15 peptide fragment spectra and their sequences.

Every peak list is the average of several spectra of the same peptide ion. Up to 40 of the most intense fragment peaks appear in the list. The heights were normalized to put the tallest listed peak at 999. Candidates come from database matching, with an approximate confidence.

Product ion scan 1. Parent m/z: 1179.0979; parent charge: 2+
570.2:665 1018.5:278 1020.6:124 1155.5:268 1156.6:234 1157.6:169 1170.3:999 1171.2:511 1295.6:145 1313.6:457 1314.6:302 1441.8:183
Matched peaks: 570.2 = y6 | 1018.5 = y10 | 1155.5 = y11 | 1313.6 = y13 | 1441.8 = y14 | 1020.6 = y19(2+) | 1295.6 = y13-H2O | 1170.3 = p-H2O(2+) | 1156.6 = y11 13C | 1314.6 = y13 13C
Sequence: FIGELENLQGTHSFTIHTGAGK
How sure: probable
Residues the ladder does not order: F1-G3, E4-L8, G10-T11, S13-I16, H17-K22

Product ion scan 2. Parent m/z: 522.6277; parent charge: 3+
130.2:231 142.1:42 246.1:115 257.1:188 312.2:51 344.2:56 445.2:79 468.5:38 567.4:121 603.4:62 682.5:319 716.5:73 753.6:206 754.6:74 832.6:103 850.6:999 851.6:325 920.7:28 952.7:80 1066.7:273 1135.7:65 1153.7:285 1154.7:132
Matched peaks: 682.5 = y6 | 753.6 = y7 | 850.6 = y8 | 1066.7 = y10 | 1153.7 = y11 | 716.5 = b6 | 130.2 = y1-NH3 | 832.6 = y8-H2O | 1135.7 = y11-H2O | 754.6 = y7 13C | 851.6 = y8 13C | 1154.7 = y11 13C
Sequence: IIWSDTPASVVIHK
How sure: probable
Residues the ladder does not order: I1-W3, D5-T6, S9-K14

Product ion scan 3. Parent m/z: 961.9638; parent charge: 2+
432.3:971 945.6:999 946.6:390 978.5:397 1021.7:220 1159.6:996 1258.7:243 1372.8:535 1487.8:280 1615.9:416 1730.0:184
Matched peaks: 432.3 = y4 | 945.6 = y9 | 1159.6 = y11 | 1258.7 = y12 | 1372.8 = y13 | 1487.8 = y14 | 1615.9 = y16 | 978.5 = b10 | 1021.7 = a11 | 946.6 = y9 13C
Sequence: HGLGADNVVDAEVVDAEGR
How sure: probable
Residues the ladder does not order: H1-L3, G4-A5, V9-D10, A11-D15, A16-R19

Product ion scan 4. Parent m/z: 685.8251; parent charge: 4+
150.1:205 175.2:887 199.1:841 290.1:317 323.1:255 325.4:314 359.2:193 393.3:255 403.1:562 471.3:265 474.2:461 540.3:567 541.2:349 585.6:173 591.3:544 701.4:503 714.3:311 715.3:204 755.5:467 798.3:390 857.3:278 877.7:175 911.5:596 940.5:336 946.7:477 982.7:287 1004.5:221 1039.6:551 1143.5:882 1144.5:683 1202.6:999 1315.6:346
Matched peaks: 175.2 = y1 | 290.1 = y2 | 403.1 = y3 | 540.3 = y4 | 1039.6 = y8 | 1202.6 = y9 | 1315.6 = y10 | 755.5 = y12(2+) | 591.3 = y14(3+) | 714.3 = b7 | 393.3 = b8(2+) | 323.1 = a4 | 585.6 = y14-H2O(3+) or y14-NH3(3+) | 877.7 = y14-H2O(2+) or y14-NH3(2+)
Sequence: GHGVFDTAAIM(+15.99)DGHLYELEQHLDR
How sure: probable
Residues the ladder does not order: G1-T7, A9-I10, M11-D12, G13-H14, E17-Q20

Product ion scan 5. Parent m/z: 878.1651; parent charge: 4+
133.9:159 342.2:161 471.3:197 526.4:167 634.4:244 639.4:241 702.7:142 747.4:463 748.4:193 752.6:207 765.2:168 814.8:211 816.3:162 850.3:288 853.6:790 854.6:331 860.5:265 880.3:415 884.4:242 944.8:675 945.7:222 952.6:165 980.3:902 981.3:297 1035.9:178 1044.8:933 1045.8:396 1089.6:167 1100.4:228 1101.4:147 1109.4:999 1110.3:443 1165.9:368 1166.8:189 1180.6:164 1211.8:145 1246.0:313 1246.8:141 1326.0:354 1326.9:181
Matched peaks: 526.4 = y4 | 639.4 = y5 | 752.6 = y6 | 853.6 = y7 | 952.6 = y8 | 1089.6 = y9 | 765.2 = y13(2+) | 814.8 = y14(2+) | 880.3 = y15(2+) | 944.8 = y16(2+) | 980.3 = y17(2+) | 1044.8 = y18(2+) | 1109.4 = y19(2+) | 1165.9 = y20(2+) | 1246.0 = y21(2+) | 1326.0 = y22(2+) | 884.4 = y22(3+) | 747.4 = b6 | 860.5 = b7 | 1180.6 = b9 | 1035.9 = y18-H2O(2+) | 748.4 = b6 13C | 854.6 = y7 13C
Sequence: IPDEEYIC(+57.02)C(+57.02)LEEAEMVRPGEHVTILTYSR
How sure: confident
Residues the ladder does not order: I1-Y6, R17-E20, T26-R29

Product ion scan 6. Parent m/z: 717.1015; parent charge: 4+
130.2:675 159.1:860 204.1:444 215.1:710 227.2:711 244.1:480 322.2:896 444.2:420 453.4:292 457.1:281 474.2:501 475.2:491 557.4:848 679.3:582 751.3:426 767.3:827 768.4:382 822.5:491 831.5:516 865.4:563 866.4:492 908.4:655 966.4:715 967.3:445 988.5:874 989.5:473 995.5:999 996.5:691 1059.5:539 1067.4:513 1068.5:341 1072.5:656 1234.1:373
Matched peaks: 322.2 = y2 | 679.3 = y5 | 865.4 = y7 | 966.4 = y8 | 1067.4 = y9 | 767.3 = b6 | 995.5 = b8 | 474.2 = b4-NH3 | 768.4 = b6 13C | 967.3 = y8 13C | 996.5 = b8 13C | 1068.5 = y9 13C
Sequence: KTFNEFLDPLAHTHFTTEGEVEFR
How sure: probable
Residues the ladder does not order: K1-F6, L7-D8, P9-F15, E18-G19, E20-E22, F23-R24

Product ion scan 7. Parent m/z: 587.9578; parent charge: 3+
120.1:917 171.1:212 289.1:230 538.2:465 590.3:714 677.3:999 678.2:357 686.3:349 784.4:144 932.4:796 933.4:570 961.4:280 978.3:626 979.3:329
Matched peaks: 289.1 = y2 | 590.3 = y5 | 677.3 = y6 | 978.3 = y9 | 538.2 = b5 | 784.4 = b7 | 961.4 = y9-NH3 | 120.1 = immonium F | 678.2 = y6 13C | 979.3 = y9 13C
Sequence: HTLSVFVGDESGMINR
How sure: probable
Residues the ladder does not order: H1-V5, F6-V7, G8-E10, G12-I14, N15-R16

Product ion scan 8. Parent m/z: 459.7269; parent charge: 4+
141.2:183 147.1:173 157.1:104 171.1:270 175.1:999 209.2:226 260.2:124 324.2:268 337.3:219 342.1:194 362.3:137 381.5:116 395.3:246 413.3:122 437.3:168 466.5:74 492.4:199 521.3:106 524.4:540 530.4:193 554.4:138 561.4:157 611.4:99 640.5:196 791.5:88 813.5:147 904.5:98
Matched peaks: 175.1 = y1 | 395.3 = y7(2+) | 904.5 = y8 | 521.3 = y9(2+) | 171.1 = b2 | 611.4 = b6 | 466.5 = b9(2+) | 524.4 = b10(2+) | 157.1 = y1-H2O
Sequence: GLGM(+15.99)HVIAHDPYAPADR
How sure: confident
Residues the ladder does not order: G1-L2, G3-V6, I7-A8, P11-D16

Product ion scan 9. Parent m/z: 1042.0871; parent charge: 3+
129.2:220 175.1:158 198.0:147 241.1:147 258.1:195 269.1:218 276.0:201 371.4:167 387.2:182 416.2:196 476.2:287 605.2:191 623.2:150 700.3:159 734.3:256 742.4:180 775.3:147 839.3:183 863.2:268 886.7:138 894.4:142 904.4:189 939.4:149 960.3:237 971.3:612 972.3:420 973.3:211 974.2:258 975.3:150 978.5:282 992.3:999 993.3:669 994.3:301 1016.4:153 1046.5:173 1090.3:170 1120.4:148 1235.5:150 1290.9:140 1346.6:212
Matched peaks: 276.0 = y2 | 476.2 = y4 | 605.2 = y5 | 734.3 = y6 | 863.2 = y7 | 992.3 = y8 | 1120.4 = y9 | 1290.9 = y22(2+) | 416.2 = b5 | 258.1 = y2-H2O | 387.2 = y3-H2O | 198.0 = b3-H2O | 269.1 = b4-H2O | 775.3 = y13(2+) or y20(3+) | 993.3 = y8 13C
Sequence: GASAEQEENEGKETDADENQEEEEAEEK
How sure: probable
Residues the ladder does not order: G1-E5, E7-N19, A25-E26, E27-K28

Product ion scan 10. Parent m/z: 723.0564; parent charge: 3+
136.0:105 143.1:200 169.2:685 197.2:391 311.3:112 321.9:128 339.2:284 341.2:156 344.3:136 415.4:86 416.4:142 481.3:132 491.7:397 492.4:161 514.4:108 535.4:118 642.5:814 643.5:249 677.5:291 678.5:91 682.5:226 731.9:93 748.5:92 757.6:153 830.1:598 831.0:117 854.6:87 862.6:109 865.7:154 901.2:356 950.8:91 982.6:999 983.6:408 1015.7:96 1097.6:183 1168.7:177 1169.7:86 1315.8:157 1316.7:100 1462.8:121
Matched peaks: 416.4 = y3 | 642.5 = y5 | 321.9 = y5(2+) | 757.6 = y6 | 982.6 = y8 | 1097.6 = y9 | 1168.7 = y10 | 1315.8 = y11 | 1462.8 = y12 | 731.9 = y12(2+) | 830.1 = y14(2+) | 865.7 = y15(2+) | 901.2 = y16(2+) | 950.8 = y17(2+) | 143.1 = a2 | 339.2 = a4 | 481.3 = a6 | 677.5 = a8 | 491.7 = b10-H2O(2+) or y8(2+) | 643.5 = y5 13C | 983.6 = y8 13C | 1169.7 = y10 13C | 1316.7 = y11 13C
Sequence: GIPVAAPVFFADPQDPELRK
How sure: confident
Residues the ladder does not order: G1-P3, P7-V8, P13-Q14, P16-E17, L18-K20

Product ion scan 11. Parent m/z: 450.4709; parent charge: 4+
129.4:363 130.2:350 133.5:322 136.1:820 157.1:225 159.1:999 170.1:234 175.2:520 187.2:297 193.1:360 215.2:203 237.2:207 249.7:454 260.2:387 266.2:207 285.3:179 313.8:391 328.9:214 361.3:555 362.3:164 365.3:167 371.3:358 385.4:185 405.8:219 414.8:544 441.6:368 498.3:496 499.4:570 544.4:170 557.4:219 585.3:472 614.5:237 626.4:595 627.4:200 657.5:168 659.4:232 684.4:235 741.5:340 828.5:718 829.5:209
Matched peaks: 175.2 = y1 | 361.3 = y3 | 498.3 = y4 | 249.7 = y4(2+) | 285.3 = y5(2+) | 626.4 = y6 | 313.8 = y6(2+) | 741.5 = y7 | 371.3 = y7(2+) | 828.5 = y8 | 414.8 = y8(2+) | 585.3 = b6 | 684.4 = b7 | 157.1 = y1-H2O | 193.1 = a2 | 557.4 = a6 | 405.8 = y11(3+) or y8-H2O(2+) | 136.1 = immonium Y | 159.1 = immonium W | 362.3 = y3 13C | 627.4 = y6 13C | 829.5 = y8 13C
Sequence: GYVHGAVTWSDGAHSVR
How sure: confident
Residues the ladder does not order: G1-A6, T8-W9, S15-V16

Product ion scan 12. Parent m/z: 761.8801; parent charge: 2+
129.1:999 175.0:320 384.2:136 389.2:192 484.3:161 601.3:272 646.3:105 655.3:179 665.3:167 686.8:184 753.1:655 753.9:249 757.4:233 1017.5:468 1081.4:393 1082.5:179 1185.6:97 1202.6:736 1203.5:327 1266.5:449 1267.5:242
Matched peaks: 175.0 = y1 | 389.2 = y3 | 665.3 = y5 | 1081.4 = y9 | 1266.5 = y11 | 753.1 = p-H2O(2+) | 1082.5 = y9 13C | 1267.5 = y11 13C
Sequence: KQNASISEM(+15.99)ETIR
How sure: probable
Residues the ladder does not order: K1-Q2, N3-A4, S5-E8, M9-E10, T11-I12

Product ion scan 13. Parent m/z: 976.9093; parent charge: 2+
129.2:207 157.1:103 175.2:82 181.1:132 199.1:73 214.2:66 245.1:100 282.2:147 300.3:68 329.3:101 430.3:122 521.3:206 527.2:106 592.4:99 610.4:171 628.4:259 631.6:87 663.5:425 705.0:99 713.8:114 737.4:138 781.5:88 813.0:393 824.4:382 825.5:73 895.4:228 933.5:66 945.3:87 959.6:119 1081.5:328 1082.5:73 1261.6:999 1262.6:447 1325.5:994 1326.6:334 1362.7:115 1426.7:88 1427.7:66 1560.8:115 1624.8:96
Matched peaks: 175.2 = y1 | 521.3 = y4 | 737.4 = y6 | 824.4 = y7 | 895.4 = y8 | 1081.5 = y9 | 1325.5 = y11 | 663.5 = y11(2+) | 1426.7 = y12 | 713.8 = y12(2+) | 1624.8 = y14 | 813.0 = y14(2+) | 157.1 = b2 | 214.2 = b3 | 329.3 = b4 | 527.2 = b6 | 628.4 = b7 | 705.0 = y12-H2O(2+) | 610.4 = b7-H2O | 129.2 = a2 | 825.5 = y7 13C | 1082.5 = y9 13C | 1326.6 = y11 13C | 1427.7 = y12 13C
Sequence: GVGDPTTPM(+15.99)WASSEGC(+57.02)ER
How sure: confident
Residues the ladder does not order: G1-V2, P5-T6, P8-M9, S13-E14, G15-E17

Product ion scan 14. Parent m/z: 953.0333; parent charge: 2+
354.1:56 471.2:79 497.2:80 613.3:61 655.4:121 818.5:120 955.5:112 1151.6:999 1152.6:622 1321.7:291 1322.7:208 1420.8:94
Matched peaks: 655.4 = y7 | 818.5 = y8 | 955.5 = y9 | 1151.6 = y11 | 1321.7 = y13 | 354.1 = b3-H2O | 613.3 = a6 | 1420.8 = y14 or b13 | 1152.6 = y11 13C | 1322.7 = y13 13C
Sequence: IEELVGIPVHYIGVGPGR
How sure: probable
Residues the ladder does not order: I1-V5, G6-I7, P8-V9, I12-R18

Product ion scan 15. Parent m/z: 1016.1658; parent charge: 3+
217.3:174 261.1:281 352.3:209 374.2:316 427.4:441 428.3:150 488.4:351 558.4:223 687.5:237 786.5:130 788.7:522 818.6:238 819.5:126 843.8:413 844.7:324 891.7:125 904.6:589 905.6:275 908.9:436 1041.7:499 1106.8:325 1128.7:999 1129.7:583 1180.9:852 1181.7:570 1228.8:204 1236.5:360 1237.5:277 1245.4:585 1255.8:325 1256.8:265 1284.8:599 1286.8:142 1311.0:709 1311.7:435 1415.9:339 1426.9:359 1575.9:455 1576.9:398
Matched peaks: 488.4 = y4 | 904.6 = y8 | 1041.7 = y9 | 1128.7 = y10 | 1284.8 = y12 | 1415.9 = y13 | 1575.9 = y14 | 788.7 = y14(2+) | 908.9 = y16(2+) | 1180.9 = y21(2+) | 1245.4 = y22(2+) | 1311.0 = y23(2+) | 427.4 = b4 | 558.4 = b5 | 687.5 = b6 | 818.6 = b7 | 428.3 = b4 13C | 819.5 = b7 13C | 905.6 = y8 13C | 1129.7 = y10 13C | 1576.9 = y14 13C
Sequence: LAELMEMNQGLLQC(+57.02)MGVSHSSIETVLR
How sure: probable
Residues the ladder does not order: L1-L4, N8-L11, L12-Q13, G16-V17, S20-E23, T24-R27

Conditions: The sample was taken from Zea mays. Peptides were fragmented with HCD. Fragment masses are of low resolution, good to about 0.5 m/z.